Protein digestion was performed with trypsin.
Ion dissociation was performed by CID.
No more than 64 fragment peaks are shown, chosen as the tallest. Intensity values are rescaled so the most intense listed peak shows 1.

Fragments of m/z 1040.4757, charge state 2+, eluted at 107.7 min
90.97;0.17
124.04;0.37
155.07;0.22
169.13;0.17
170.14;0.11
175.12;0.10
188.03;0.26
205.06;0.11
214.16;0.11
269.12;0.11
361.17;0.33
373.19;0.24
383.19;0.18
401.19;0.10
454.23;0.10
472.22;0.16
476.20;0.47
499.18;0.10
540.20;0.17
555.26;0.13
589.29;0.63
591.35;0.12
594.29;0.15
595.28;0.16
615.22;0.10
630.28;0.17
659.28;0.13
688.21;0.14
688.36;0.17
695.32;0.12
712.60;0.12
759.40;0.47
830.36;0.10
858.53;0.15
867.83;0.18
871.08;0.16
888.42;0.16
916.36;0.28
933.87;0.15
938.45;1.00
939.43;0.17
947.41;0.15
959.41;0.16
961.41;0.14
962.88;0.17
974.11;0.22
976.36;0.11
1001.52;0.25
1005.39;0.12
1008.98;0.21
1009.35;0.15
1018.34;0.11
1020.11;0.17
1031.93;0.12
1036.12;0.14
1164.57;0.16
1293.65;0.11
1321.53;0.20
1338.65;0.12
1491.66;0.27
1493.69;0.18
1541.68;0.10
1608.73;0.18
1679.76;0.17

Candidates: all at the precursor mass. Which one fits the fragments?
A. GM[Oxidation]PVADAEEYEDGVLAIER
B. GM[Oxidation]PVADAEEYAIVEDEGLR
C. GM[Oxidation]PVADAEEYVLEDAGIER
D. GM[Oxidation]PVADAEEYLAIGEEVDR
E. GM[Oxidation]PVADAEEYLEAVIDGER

(E)
Looking at matched b and y ions, we get 12 for A, 14 for B, 12 for C, 12 for D and 17 for E.

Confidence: firm
Fragment matches: 175.12 y1; 205.06 b2; 361.17 y3; 373.19 a4; 383.19 internal PVAD; 401.19 b4; 454.23 internal PVADA; 472.22 b5; 476.20 y4; 589.29 y5; 688.36 y6; 759.40 y7; 888.42 y8; 916.36 b9; 938.45 y17^2+; 1001.52 y9; 1164.57 y10; 1293.65 y11; 1321.53 b12; 1491.66 b14; 1493.69 y13; 1608.73 y14; 1679.76 y15